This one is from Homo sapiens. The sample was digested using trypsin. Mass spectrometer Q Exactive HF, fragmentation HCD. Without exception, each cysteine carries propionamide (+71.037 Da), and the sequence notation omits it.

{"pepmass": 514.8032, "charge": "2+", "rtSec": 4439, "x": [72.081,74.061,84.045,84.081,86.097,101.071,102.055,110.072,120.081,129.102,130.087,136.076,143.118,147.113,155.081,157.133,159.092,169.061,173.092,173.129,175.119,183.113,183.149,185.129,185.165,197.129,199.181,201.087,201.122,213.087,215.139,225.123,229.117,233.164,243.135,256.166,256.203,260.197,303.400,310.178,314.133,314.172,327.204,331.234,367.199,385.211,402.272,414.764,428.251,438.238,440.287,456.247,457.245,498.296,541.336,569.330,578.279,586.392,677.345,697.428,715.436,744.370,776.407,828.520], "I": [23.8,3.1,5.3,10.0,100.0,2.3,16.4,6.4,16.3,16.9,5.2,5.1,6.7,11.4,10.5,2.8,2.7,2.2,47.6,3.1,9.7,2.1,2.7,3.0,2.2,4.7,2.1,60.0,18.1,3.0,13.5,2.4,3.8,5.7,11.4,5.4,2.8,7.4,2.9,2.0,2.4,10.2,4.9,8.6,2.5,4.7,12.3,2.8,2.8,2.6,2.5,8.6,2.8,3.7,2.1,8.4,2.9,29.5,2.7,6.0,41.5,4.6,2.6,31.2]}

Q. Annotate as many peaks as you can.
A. {"y1+": 147.11, "y2+": 260.20, "y3+": 331.23, "y4+": 402.27, "y6+": 586.39, "y7+": 715.44, "y8+": 828.52, "y8++": 414.76, "b2+": 201.09, "b3+": 314.17, "y1-H2O+": 129.10, "y1-NH3+": 130.09, "y7-H2O+": 697.43, "a2+": 173.09, "internal AL-CO": 157.13, "internal AL": 185.13, "internal EI-CO": 215.14, "internal EI-H2O": 225.12, "internal EI": 243.14, "internal ALA": 256.17, "internal ALAA": 327.20, "internal EALA": 385.21, "immonium E-H2O": 84.05, "immonium K-NH3": 84.08, "immonium L/I": 86.10, "immonium E": 102.06}

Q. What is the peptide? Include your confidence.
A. AEIEALAALK
Estimated probability: 99%
Alternatives: none

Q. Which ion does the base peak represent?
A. Peak at m/z 86.097, assigned immonium L/I: the immonium ion of leucine or isoleucine.

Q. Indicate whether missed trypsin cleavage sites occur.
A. There are none.

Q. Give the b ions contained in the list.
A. b2 and b3.